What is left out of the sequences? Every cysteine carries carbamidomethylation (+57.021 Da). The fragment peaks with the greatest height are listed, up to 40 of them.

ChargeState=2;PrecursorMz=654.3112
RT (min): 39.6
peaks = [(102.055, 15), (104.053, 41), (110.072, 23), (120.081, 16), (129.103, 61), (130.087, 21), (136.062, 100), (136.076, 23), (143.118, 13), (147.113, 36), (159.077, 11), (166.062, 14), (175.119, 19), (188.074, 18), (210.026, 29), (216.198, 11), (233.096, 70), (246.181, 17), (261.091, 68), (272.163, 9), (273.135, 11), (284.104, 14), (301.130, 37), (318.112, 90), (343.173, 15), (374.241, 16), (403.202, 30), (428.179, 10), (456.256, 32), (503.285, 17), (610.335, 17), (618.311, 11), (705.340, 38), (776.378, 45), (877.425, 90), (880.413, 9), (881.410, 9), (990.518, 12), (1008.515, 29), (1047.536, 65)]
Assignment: MEGLTASDEGAVK 0.99
Bond coverage: 10 of 12
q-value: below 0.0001
Residues whose order the peaks leave open: M1-E2, G10-A11
Interpreted peaks:
102.055  imm. E
104.053  imm. M
129.103  y1-H2O
130.087  y1-NH3
147.113  y1
159.077  int. AS
233.096  a2
246.181  y2
261.091  b2
272.163  int. GLT
318.112  b3
374.241  y4
503.285  y5
618.311  y6
705.340  y7
776.378  y8
877.425  y9
990.518  y10
1047.536  y11

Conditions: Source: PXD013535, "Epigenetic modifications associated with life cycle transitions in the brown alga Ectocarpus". The sample analysed here came from Ectocarpus siliculosus. Experimental condition: strain: Ec32; material: histones from isolated nuclei; extract: acid-extracted histones, SDS-PAGE gel band, protease digest. Digestion protease: trypsin. Which instrument and fragmentation? Q Exactive HF-X and HCD.